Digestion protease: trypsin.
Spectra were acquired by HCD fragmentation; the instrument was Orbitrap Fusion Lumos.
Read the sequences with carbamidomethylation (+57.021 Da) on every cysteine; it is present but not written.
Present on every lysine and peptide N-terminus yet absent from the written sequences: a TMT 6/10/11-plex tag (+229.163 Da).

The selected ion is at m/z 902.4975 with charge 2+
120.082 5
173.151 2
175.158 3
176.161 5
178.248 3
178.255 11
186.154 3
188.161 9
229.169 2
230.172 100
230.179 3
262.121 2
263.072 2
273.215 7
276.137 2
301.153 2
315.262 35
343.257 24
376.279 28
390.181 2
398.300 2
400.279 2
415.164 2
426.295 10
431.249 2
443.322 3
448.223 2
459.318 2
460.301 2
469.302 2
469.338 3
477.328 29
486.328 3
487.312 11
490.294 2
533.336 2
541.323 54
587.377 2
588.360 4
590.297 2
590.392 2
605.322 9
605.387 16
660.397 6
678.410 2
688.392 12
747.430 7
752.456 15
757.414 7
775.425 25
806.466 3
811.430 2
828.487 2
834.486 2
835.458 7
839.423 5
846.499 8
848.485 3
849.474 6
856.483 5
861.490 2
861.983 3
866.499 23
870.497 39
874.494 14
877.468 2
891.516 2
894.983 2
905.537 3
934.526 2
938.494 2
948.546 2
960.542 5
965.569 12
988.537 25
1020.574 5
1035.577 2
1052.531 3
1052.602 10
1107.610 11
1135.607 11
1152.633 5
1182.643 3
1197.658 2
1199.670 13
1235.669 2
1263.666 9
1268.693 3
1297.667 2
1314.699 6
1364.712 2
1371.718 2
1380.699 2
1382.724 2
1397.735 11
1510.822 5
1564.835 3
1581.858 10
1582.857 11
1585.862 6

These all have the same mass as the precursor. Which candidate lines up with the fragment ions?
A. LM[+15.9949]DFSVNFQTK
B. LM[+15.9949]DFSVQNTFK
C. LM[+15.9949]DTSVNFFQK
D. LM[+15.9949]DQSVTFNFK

Answer A: LM[+15.9949]DFSVNFQTK. Compare the matched b and y ions: 15 for A, 11 for B, 6 for C and 6 for D.

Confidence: 0.99
Assigned peaks:
y_1 376.279
y_2 477.328
y_3 605.387
y_4 752.456
y_5 866.499
y_6 965.569
y_7 1052.602
y_8 1199.670
y_9 1314.699
b_1 343.257
b_2 490.294
b_3 605.322
b_5 839.423
b_6 938.494
b_7 1052.531
y_2-18 459.318
y_2-17 460.301
y_3-18 587.377
y_3-17 588.360
y_5-18 848.485
y_5-17 849.474
y_6-17 948.546
y_7-17 1035.577
y_8-17 1182.643
y_9-17 1297.667
y_10-64 1397.735
b_2-64 426.295
b_3-64 541.323
b_4-64 688.392
b_5-64 775.425
b_6-64 874.494
b_7-64 988.537
b_8-64 1135.607
b_9-64 1263.666
b_10-64 1364.712
a_1 315.262
a_5 811.430
precursor-64^2+ 870.497
int. SVN 301.153
int. NFQ 390.181
int. FSVN 448.223
immonium F 120.082
intact tag 230.172